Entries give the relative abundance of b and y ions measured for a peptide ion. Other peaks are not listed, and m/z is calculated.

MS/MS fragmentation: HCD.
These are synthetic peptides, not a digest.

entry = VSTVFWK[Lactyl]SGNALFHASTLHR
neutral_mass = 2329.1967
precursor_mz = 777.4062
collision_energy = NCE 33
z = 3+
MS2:
(175.12;589) y1;
(187.11;120) b2;
(288.16;384) b3;
(312.18;192) y2;
(387.22;76) b4;
(411.22;93) y7 2+;
(425.26;57) y3;
(484.76;68) y8 2+;
(526.31;108) y4;
(613.34;371) y5;
(633.84;73) y11 2+;
(662.35;273) y12 2+;
(684.38;551) y6;
(705.87;726) y13 2+;
(805.92;999) y14 2+;
(821.44;784) y7;
(898.96;767) y15 2+;
(968.51;718) y8;
(972.50;636) y16 2+;
(1022.03;111) y17 2+;
(1081.59;313) y9;
(1116.07;61) y19 2+;
(1152.63;211) y10;
(1266.67;92) y11;
(1323.69;333) y12;
(1410.72;443) y13;
(1610.84;117) y14

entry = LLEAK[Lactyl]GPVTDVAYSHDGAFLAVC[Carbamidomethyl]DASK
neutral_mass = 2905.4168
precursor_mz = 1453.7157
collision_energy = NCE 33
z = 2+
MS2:
(147.11;146) y1;
(227.18;999) b2;
(234.14;363) y2;
(305.18;649) y3;
(356.22;939) b3;
(420.21;438) y4;
(427.26;614) b4;
(627.37;303) b5;
(684.39;277) b6;
(1138.56;143) y11;
(1140.53;171) y22 2+

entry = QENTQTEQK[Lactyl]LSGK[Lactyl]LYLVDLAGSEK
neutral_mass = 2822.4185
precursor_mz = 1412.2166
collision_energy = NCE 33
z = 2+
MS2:
(258.11;244) b2;
(420.21;765) y4;
(491.25;529) y5;
(604.33;492) y6;
(719.36;999) y7;
(818.43;434) y8;
(931.51;710) y9;
(1094.57;349) y10;
(1207.66;421) y11;
(1464.79;307) y13;
(1551.83;534) y14

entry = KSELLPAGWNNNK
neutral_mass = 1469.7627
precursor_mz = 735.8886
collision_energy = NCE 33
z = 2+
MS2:
(147.11;36) y1;
(216.13;58) b2;
(261.16;48) y2;
(345.18;56) b3;
(375.20;67) y3;
(450.72;13) y8 2+;
(458.26;108) b4;
(489.24;110) y4;
(571.34;216) b5;
(668.40;9) b6;
(675.32;26) y5;
(732.34;110) y6;
(739.43;20) b7;
(796.46;20) b8;
(803.38;55) y7;
(900.43;999) y8;
(982.54;26) b9;
(1013.52;153) y9;
(1096.58;13) b10;
(1126.60;52) y10;
(1210.62;12) b11;
(1255.64;30) y11;
(1324.66;22) b12;
(1342.68;70) y12

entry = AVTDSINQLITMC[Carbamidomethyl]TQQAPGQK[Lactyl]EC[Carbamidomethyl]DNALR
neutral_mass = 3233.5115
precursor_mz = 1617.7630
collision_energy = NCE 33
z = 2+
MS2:
(171.11;395) b2;
(175.12;999) y1;
(359.24;505) y3;
(473.28;903) y4;
(829.41;793) b8;
(942.49;523) b9